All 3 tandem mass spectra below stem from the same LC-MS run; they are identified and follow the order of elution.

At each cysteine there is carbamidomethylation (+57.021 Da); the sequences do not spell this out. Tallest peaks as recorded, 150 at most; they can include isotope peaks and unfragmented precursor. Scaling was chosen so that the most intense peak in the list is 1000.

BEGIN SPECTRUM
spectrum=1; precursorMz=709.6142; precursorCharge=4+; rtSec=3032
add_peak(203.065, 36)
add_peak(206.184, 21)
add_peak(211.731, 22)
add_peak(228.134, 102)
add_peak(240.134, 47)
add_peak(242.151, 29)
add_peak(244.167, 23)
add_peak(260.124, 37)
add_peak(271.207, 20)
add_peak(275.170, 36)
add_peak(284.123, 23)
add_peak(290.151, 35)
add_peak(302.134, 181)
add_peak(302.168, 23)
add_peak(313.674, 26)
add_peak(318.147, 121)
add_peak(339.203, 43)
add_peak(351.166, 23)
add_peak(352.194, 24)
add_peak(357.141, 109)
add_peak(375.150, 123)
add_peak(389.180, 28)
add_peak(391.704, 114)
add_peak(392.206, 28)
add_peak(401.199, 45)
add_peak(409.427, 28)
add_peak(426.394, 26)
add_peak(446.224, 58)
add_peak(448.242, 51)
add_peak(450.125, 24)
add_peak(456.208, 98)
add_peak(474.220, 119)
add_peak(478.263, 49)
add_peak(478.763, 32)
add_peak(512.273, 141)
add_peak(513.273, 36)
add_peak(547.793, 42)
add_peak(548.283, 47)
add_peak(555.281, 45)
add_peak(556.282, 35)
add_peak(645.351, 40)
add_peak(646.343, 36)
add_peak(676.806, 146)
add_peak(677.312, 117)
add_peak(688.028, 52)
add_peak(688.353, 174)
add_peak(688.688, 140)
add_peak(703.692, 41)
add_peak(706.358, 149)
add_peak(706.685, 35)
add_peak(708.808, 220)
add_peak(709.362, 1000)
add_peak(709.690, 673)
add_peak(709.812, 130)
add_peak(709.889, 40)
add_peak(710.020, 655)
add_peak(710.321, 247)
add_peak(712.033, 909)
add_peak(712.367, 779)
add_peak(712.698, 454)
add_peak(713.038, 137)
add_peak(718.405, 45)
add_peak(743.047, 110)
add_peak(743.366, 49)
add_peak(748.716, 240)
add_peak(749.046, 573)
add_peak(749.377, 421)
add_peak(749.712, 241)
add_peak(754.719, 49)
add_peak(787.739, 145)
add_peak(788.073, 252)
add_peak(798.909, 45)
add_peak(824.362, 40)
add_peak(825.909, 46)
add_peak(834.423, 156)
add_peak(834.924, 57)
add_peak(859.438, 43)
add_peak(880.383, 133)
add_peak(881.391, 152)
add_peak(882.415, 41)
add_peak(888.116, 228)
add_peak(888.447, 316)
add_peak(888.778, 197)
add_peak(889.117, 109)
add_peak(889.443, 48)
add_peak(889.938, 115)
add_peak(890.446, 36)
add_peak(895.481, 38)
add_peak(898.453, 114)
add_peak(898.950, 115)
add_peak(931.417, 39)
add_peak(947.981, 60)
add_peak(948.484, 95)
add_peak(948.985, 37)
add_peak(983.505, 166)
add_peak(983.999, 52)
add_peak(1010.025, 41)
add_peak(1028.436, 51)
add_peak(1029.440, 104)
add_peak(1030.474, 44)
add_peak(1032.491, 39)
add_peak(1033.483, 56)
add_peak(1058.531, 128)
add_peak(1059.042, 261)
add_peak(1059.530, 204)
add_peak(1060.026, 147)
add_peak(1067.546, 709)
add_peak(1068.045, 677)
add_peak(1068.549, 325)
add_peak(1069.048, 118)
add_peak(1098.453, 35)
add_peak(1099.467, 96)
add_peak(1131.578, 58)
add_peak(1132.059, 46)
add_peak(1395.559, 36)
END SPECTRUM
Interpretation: TASDVVQPAAVQAQGQVNDENRRPQR at M+1 (very likely, 90%)
Share of listed intensity explained: 58%
Cleavages seen: 13 of 25
Protein's organism: Homo sapiens
Order not shown by the fragments: T1-A2, P8-A9, Q14-G15, Q16-D19, E20-R26
Explained peaks:
m/z 203.065: internal SD
m/z 228.134: internal VQ
m/z 240.134: internal PAA
m/z 242.151: internal AAV
m/z 260.124: b3
m/z 284.123: internal SDV-H2O
m/z 302.134: internal SDV
m/z 339.203: internal PAAV
m/z 357.141: b4-H2O
m/z 375.150: b4
m/z 446.224: a5
m/z 456.208: b5-H2O
m/z 474.220: b5
m/z 478.263: y7^2
m/z 478.763: y7^2+i
m/z 555.281: b6-H2O
m/z 556.282: b6-H2O+i
m/z 706.358: y11^2
m/z 709.362: p^4
m/z 712.033: y19^3
m/z 712.367: y19^3+i
m/z 712.698: y19^3+2i
m/z 713.038: y19^3+3i
m/z 754.719: y20^3
m/z 787.739: y21^3
m/z 788.073: y21^3+i
m/z 798.909: y13^2
m/z 825.909: y14-NH3^2
m/z 834.423: y14^2
m/z 834.924: y14^2+i
m/z 888.116: y24^3
m/z 888.447: y24^3+i
m/z 888.778: y24^3+2i
m/z 889.117: y24^3+3i
m/z 889.938: y15-NH3^2
m/z 890.446: y15-NH3^2+i
m/z 898.453: y15^2
m/z 898.950: y15^2+i
m/z 947.981: y16^2
m/z 948.484: y16^2+i
m/z 948.985: y16^2+2i
m/z 983.505: y17^2
m/z 983.999: y17^2+i
m/z 1010.025: y18-H2O^2
m/z 1058.531: y19-H2O^2
m/z 1059.042: y19-NH3^2
m/z 1067.546: y19^2
m/z 1068.045: y19^2+i
m/z 1068.549: y19^2+2i
m/z 1069.048: y19^2+3i
m/z 1131.578: y20^2

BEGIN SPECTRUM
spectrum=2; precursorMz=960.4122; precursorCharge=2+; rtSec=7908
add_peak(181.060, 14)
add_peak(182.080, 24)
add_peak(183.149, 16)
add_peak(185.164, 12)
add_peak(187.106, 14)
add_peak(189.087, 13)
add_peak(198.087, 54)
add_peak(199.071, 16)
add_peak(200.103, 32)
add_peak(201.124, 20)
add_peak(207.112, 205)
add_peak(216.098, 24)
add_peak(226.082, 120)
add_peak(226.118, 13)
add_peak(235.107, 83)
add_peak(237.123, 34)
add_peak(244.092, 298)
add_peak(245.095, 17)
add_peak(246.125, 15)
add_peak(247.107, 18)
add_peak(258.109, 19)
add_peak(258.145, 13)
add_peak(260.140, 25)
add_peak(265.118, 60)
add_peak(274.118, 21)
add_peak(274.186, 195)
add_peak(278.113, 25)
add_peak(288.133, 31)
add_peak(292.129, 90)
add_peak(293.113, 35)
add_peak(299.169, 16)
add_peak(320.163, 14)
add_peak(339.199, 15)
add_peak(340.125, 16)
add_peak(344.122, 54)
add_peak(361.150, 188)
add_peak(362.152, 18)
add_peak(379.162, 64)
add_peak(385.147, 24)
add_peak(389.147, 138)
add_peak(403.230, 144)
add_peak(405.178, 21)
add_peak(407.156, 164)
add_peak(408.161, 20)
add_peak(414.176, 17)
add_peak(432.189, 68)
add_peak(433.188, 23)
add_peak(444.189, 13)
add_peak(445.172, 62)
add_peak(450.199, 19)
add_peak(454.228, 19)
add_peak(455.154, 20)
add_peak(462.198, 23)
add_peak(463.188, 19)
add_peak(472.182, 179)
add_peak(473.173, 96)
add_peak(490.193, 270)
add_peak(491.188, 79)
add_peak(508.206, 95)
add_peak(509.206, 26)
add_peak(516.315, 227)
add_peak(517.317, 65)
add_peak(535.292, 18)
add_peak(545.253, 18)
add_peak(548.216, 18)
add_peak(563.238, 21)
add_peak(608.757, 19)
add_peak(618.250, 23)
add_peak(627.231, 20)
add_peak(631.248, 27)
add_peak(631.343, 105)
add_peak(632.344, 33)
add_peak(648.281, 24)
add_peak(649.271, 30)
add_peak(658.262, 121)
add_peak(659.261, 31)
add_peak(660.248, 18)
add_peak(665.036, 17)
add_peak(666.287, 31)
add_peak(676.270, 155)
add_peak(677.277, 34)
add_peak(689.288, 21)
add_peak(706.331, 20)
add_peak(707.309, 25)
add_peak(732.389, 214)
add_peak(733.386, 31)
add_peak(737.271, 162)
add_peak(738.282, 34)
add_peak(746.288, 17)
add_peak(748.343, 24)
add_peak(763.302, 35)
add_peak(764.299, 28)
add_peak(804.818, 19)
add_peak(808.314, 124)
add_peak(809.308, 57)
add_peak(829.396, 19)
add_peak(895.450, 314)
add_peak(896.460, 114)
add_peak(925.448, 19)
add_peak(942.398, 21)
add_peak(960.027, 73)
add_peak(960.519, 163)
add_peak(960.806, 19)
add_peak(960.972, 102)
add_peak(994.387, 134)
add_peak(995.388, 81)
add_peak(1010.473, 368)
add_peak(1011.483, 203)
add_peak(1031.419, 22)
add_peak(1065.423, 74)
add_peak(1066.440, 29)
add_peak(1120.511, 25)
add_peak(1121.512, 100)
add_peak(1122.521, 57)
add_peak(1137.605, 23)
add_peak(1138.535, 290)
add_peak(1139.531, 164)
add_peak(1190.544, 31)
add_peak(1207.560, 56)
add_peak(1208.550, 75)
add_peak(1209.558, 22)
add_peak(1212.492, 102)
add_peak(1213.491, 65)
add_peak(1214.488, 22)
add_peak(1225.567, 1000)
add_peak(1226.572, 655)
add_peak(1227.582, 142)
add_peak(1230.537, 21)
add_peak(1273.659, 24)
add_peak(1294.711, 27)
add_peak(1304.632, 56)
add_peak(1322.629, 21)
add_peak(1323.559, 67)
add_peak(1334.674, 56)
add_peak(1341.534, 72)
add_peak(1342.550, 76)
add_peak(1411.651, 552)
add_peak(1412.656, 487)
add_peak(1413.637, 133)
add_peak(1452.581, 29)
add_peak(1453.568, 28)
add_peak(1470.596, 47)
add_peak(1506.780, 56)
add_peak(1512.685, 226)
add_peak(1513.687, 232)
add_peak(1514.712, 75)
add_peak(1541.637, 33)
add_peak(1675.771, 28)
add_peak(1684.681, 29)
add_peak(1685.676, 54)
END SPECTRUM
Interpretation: ENYTWSQDYTDLEVR at M+1 (very likely, 90%)
Share of listed intensity explained: 64%
Cleavages seen: 12 of 14
Protein's organism: Homo sapiens
Order not shown by the fragments: E1-N2, V14-R15
Explained peaks:
m/z 216.098: a2
m/z 226.082: b2-H2O
m/z 237.123: internal YT-CO
m/z 244.092: b2
m/z 245.095: b2+i
m/z 246.125: internal WS-CO
m/z 247.107: internal YT-H2O
m/z 260.140: internal TW-CO
m/z 265.118: internal YT
m/z 274.118: internal WS
m/z 274.186: y2
m/z 278.113: internal NY
m/z 288.133: internal TW
m/z 379.162: a3
m/z 389.147: b3-H2O
m/z 403.230: y3
m/z 407.156: b3
m/z 408.161: b3+i
m/z 490.193: b4-H2O
m/z 508.206: b4
m/z 509.206: b4+i
m/z 516.315: y4
m/z 517.317: y4+i
m/z 631.343: y5
m/z 632.344: y5+i
m/z 676.270: b5-H2O
m/z 677.277: b5-H2O+i
m/z 706.331: y11^2
m/z 732.389: y6
m/z 733.386: y6+i
m/z 748.343: y12-NH3^2
m/z 763.302: b6-H2O
m/z 764.299: b6-H2O+i
m/z 895.450: y7
m/z 896.460: y7+i
m/z 1010.473: y8
m/z 1011.483: y8+i
m/z 1120.511: y9-H2O
m/z 1121.512: y9-NH3
m/z 1122.521: y9-NH3+i
m/z 1138.535: y9
m/z 1139.531: y9+i
m/z 1207.560: y10-H2O
m/z 1208.550: y10-NH3
m/z 1209.558: y10-NH3+i
m/z 1225.567: y10
m/z 1226.572: y10+i
m/z 1227.582: y10+2i
m/z 1411.651: y11
m/z 1412.656: y11+i
m/z 1512.685: y12
m/z 1513.687: y12+i
m/z 1675.771: y13

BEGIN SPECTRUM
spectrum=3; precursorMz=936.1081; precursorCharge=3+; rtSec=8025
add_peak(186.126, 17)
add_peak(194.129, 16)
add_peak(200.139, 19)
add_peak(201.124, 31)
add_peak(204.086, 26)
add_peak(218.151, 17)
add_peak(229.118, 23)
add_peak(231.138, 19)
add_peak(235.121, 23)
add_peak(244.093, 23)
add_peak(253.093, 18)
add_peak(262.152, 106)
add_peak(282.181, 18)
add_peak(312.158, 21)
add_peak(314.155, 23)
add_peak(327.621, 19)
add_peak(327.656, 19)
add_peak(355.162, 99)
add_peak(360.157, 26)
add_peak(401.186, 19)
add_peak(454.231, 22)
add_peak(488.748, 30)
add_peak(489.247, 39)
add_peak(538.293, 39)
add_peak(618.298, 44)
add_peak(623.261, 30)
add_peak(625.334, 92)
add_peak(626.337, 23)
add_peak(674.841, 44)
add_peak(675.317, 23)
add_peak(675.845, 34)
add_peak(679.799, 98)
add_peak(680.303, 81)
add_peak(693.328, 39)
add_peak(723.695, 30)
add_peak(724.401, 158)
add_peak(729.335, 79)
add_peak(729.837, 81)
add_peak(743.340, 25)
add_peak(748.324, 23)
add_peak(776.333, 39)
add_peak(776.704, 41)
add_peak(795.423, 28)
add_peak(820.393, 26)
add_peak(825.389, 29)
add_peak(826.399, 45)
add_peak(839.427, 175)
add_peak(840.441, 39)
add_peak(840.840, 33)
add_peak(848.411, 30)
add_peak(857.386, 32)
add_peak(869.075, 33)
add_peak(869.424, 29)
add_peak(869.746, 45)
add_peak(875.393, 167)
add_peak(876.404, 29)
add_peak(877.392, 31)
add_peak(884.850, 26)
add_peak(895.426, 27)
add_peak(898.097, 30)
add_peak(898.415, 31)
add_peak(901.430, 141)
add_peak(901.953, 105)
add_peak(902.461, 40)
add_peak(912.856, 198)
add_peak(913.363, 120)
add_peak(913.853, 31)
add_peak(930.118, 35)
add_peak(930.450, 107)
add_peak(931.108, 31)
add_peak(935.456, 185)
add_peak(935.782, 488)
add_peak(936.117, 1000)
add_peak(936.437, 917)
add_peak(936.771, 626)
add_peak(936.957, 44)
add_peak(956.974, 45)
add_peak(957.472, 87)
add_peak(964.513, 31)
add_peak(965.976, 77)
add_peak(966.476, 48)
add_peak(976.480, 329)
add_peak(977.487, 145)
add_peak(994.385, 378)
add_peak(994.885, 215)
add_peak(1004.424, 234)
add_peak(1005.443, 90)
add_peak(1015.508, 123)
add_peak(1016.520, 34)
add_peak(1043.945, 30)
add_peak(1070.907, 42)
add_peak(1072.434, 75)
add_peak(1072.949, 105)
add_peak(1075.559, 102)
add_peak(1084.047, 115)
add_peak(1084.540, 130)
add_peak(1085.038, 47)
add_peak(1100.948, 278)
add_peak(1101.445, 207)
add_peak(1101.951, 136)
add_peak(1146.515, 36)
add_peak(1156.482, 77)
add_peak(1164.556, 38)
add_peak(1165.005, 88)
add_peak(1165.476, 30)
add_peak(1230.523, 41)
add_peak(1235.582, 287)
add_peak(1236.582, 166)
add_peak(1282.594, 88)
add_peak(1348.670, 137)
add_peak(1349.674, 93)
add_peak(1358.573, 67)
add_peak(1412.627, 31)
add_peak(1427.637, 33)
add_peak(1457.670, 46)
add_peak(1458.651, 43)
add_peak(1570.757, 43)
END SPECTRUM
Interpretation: ISMFCHVEPEQVICVHDVSSIYR at M+1 (very likely, 90%)
Share of listed intensity explained: 50%
Cleavages seen: 16 of 22
Protein's organism: Homo sapiens
Order not shown by the fragments: I1-S2, F4-C5, P9-E10, S20-R23
Explained peaks:
m/z 201.124: b2
m/z 229.118: internal VE
m/z 253.093: internal HD
m/z 314.155: b3-H2O
m/z 355.162: internal PEQ
m/z 454.231: internal PEQV
m/z 488.748: y8^2
m/z 489.247: y8^2+i
m/z 538.293: y4
m/z 618.298: y10^2
m/z 625.334: y5
m/z 626.337: y5+i
m/z 674.841: y11^2
m/z 679.799: b11^2
m/z 680.303: b11^2+i
m/z 724.401: y6
m/z 729.335: b12^2
m/z 729.837: b12^2+i
m/z 748.324: a6
m/z 776.333: b6
m/z 825.389: y20^3
m/z 839.427: y7
m/z 857.386: b7-H2O
m/z 869.075: y21^3
m/z 875.393: b7
m/z 876.404: b7+i
m/z 930.118: p-NH3^3
m/z 930.450: p-NH3^3+i
m/z 935.782: p^3
m/z 936.117: p^3+i
m/z 956.974: y16-H2O^2
m/z 957.472: y16-NH3^2
m/z 965.976: y16^2
m/z 966.476: y16^2+i
m/z 976.480: y8
m/z 977.487: y8+i
m/z 1004.424: b8
m/z 1015.508: y17^2
m/z 1075.559: y9
m/z 1084.047: y18^2
m/z 1084.540: y18^2+i
m/z 1085.038: y18^2+2i
m/z 1230.523: b10
m/z 1235.582: y10
m/z 1236.582: y10+i
m/z 1348.670: y11
m/z 1349.674: y11+i
m/z 1358.573: b11
m/z 1457.670: b12
m/z 1570.757: b13

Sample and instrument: The specimen is from Homo sapiens. Experimental condition: material: cell lysate tryptic digest; method: 1D RP UHPLC-MS/MS, 240 min gradient. The protease used was trypsin. Fragmentation technique: HCD.